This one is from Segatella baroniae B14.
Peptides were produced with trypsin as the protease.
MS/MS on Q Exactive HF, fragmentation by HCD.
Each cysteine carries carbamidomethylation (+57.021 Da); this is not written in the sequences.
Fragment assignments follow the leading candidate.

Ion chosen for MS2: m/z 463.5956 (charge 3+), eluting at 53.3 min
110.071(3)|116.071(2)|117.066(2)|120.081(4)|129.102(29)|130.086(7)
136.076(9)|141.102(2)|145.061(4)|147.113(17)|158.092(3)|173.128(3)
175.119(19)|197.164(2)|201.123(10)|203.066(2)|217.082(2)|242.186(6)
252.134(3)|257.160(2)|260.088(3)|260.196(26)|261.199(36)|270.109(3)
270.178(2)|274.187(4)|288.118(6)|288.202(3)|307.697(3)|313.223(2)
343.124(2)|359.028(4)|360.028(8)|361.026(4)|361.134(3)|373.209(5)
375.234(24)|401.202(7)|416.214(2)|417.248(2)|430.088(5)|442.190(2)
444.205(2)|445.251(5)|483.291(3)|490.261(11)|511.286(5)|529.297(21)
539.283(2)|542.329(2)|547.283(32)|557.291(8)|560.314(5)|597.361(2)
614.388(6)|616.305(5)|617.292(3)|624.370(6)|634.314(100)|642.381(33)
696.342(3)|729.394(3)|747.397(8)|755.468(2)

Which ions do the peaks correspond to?
117.066: internal SG-CO, 145.061: internal SG, 158.092: y1-NH3+, 173.128: internal IS-CO, 175.119: y1+, 201.123: internal IS, 217.082: internal TD, 242.186: b2+, 257.160: y2-NH3+, 260.088: internal SGD, 270.109: internal ATD-H2O, 274.187: y2+, 288.118: internal ATD, 313.223: b3+, 361.134: internal SGDT, 375.234: y3+, 401.202: internal ATDI, 416.214: internal KATD, 490.261: y4+, 511.286: b5-H2O+, 529.297: b5+, 547.283: y5+, 614.388: a6+, 616.305: y6-H2O+, 617.292: y6-NH3+, 624.370: b6-H2O+, 634.314: y6+, 642.381: b6+, 729.394: y7-H2O+, 747.397: y7+, 755.468: b7+

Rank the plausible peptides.
  LKATDIISGDTVR (prob. 99%)

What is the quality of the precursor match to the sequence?
Taking 463.5963 as the calculated m/z, the error equals -1.5 ppm.

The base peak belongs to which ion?
The annotation at m/z 634.314 is y6+, which stands for the last 6 residues (SGDTVR), charge 1+.

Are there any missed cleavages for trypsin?
The enzyme failed to cut after K2, giving a count of 1.

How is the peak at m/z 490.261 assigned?
That's y4+ at m/z 490.261, in other words the last 4 residues (DTVR), charge 1+.